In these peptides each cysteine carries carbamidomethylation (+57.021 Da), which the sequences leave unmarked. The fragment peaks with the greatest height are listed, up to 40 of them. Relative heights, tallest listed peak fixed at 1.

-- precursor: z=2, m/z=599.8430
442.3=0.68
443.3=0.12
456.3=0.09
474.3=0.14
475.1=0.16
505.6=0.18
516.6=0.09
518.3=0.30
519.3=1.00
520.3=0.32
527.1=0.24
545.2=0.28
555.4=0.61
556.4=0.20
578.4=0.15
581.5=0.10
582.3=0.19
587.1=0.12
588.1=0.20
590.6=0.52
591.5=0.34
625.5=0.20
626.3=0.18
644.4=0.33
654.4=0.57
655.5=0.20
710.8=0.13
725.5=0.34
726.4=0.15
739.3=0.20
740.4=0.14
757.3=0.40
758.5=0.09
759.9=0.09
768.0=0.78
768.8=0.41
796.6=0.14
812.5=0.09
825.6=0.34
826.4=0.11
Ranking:
1. SSIDAAVIPAVR (0.99)
Formula: C52H91N15O17; Calculated mass: 1197.6717 Da; Mass error: -0.2 ppm; Protein: Alanine--tRNA ligase (KP509_17G026800, A0A8T2SWV6); Taxon: Ceratopteris richardii; Neutral mass: 1197.671 Da; Residues the ladder does not order: S1-D4, P9-R12
What each peak is: y4 442.3 | y4 13C 443.3 | y9^2+ or b5-H2O 456.3 | b5 474.3 | b6 545.2 | y5 555.4 | y5 13C 556.4 | prec-H2O^2+ 590.6 | b7 644.4 | y6 654.4 | y6 13C 655.5 | y7 725.5 | y7 13C 726.4 | b8-H2O 739.3 | b8 757.3 | y8 796.6

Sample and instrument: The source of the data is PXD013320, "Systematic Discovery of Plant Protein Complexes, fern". The biological material was derived from Ceratopteris richardii. The proteins underwent trypsin digestion. The peptides were measured on Orbitrap Fusion. Low-resolution MS/MS; allow 0.5 m/z on fragment masses.